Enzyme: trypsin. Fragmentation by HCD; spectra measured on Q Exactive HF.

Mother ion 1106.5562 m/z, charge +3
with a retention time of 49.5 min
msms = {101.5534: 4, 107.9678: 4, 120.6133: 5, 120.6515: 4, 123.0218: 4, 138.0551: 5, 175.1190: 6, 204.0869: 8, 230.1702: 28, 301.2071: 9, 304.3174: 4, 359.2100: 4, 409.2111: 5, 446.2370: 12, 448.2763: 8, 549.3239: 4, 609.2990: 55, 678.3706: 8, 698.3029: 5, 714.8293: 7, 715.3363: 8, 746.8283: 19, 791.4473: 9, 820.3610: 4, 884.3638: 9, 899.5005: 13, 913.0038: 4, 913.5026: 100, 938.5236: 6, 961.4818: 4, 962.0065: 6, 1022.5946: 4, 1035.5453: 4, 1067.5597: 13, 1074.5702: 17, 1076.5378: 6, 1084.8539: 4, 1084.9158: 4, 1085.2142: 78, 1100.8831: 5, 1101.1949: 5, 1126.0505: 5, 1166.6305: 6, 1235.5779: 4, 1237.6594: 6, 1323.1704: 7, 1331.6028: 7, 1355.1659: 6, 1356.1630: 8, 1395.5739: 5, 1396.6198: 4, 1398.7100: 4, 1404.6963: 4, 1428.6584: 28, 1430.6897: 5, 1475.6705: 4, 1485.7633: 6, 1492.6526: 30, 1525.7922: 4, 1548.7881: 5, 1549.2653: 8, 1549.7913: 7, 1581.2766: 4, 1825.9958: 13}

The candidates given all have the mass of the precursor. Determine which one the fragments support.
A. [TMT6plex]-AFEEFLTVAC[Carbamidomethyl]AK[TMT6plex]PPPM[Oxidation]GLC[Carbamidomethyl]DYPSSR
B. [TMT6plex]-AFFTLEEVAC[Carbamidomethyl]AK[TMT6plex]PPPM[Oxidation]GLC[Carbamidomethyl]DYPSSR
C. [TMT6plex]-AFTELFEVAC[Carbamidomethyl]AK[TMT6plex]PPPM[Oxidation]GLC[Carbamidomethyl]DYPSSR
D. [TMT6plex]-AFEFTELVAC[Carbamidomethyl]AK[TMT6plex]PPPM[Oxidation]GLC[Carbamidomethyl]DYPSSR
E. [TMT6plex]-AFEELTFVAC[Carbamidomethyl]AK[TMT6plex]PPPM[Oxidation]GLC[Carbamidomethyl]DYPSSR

C, namely [TMT6plex]-AFTELFEVAC[Carbamidomethyl]AK[TMT6plex]PPPM[Oxidation]GLC[Carbamidomethyl]DYPSSR. Matched b and y ions per candidate: 16 for A, 17 for B, 20 for C, 16 for D and 16 for E.

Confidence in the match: almost certain, 99%
Peaks accounted for: b12^2 913.5026 | precursor-CH4SO^3 1085.2142 | y5 609.2990 | y13 1492.6526 | intact tag 230.1702 | y13-CH4SO 1428.6584 | y13^2 746.8283 | b12 1825.9958 | b7 1067.5597 | y4 446.2370 | y7 884.3638 | b1 301.2071 | b5 791.4473 | y13-CH4SO^2+i 715.3363 | b4 678.3706 | b2 448.2763 | y13-CH4SO^2 714.8293 | y12-CH4SO 1331.6028 | y1 175.1190 | b6 938.5236 | b8 1166.6305 | b9 1237.6594 | b20^2 1355.1659 | y18^2 1126.0505 | y12^2 698.3029 | precursor-NH3^3 1100.8831 | b3 549.3239